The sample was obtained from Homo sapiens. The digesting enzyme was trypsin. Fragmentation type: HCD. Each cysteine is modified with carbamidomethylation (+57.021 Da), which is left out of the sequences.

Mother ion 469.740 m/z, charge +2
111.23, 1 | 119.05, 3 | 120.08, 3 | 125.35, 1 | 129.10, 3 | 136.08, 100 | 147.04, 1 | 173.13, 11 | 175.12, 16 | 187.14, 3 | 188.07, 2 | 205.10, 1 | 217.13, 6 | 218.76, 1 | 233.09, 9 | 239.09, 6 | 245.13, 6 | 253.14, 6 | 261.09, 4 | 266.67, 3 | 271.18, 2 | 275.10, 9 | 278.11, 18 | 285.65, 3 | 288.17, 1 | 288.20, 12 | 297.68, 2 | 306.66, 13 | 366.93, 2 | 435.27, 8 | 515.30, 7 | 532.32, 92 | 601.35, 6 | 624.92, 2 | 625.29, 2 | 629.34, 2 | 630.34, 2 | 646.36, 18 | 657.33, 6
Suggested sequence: [+42.0106]-SYNPFLR
Confidence in the match: very high
Modifications: acetylation on the N-terminus
Chemical formula: C44H63N11O12
Backbone bonds with an ion: 5 of 6
Protein match: Probable thioesterase PNKD (PNKD, Q8N490)
Residues: 338-344
Species: Homo sapiens
Precursor neutral mass: 937.465 Da
Residues the ladder does not order: S1-Y2
Marked peaks: y(1) +R (175.12), y(2) +L (288.20), y(3) +F (435.27), y(4) +P (532.32), y(4)^2 (266.67), y(5) +N (646.36), y(2)-NH3 (271.18), y(4)-NH3 (515.30), y(5)-NH3 (629.34), b(2)-H2O (275.10), PF-CO internal (217.13), PF internal (245.13), YN internal (278.11), immonium F (120.08), immonium Y (136.08)